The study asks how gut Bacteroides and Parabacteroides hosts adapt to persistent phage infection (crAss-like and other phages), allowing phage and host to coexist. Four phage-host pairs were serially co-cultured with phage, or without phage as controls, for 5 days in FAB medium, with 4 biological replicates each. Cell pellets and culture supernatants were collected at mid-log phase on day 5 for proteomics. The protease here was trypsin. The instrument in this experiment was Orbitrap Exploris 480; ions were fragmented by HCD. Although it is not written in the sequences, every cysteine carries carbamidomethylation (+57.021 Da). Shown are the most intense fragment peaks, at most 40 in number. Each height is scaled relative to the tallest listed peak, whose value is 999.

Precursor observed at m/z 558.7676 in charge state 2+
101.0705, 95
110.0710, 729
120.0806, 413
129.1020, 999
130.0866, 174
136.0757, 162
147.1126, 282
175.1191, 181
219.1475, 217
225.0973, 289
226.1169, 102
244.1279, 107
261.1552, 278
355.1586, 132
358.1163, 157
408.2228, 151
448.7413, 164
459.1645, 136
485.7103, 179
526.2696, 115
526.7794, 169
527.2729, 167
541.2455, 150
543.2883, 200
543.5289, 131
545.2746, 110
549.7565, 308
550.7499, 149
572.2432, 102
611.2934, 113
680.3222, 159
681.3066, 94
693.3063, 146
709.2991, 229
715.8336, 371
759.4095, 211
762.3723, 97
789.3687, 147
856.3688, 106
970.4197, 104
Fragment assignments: {"147.1126": "y1", "261.1552": "y2", "408.2228": "y3", "545.2746": "y4", "759.4095": "y6", "358.1163": "b3", "459.1645": "b4", "572.2432": "b5", "709.2991": "b6", "355.1586": "b6 2+", "856.3688": "b7", "970.4197": "b8", "485.7103": "b8 2+", "129.1020": "y1-H2O", "130.0866": "y1-NH3", "244.1279": "y2-NH3", "527.2729": "y4-H2O", "681.3066": "a6", "549.7565": "precursor-H2O 2+", "110.0710": "imm H", "120.0806": "imm F"}
Sequence: M[+15.9949]GH[+15.9949]TLHFNK
Confidence: 0.65